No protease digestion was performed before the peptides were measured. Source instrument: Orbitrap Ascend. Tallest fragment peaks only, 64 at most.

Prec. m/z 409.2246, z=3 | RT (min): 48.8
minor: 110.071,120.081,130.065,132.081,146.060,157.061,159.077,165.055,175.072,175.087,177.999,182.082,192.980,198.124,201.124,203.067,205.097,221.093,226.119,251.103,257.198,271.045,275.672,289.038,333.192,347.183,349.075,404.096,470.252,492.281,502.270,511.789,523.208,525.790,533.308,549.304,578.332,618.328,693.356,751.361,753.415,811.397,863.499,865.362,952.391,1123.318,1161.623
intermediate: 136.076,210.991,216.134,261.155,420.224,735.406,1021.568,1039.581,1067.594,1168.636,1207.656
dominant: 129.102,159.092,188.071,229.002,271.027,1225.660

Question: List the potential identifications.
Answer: GTKKYDLSKW (0.99)

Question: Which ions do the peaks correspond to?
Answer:
205.097 y(1)
333.192 y(2)
420.224 y(3)
533.308 y(4)
811.397 y(6)
470.252 y(7)++
1067.594 y(8)
1168.636 y(9)
159.077 b(2)
578.332 b(5)
693.356 b(6)
347.183 b(6)++
1021.568 b(9)
525.790 y(8)-NH3++
1225.660 prec
136.076 imm. Y
159.092 imm. W

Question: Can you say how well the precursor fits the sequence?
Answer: The deviation from the calculated m/z of 409.2240 is +1.4 ppm.

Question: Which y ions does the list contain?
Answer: y1, y2, y3, y4, y6, y7, y8 and y9.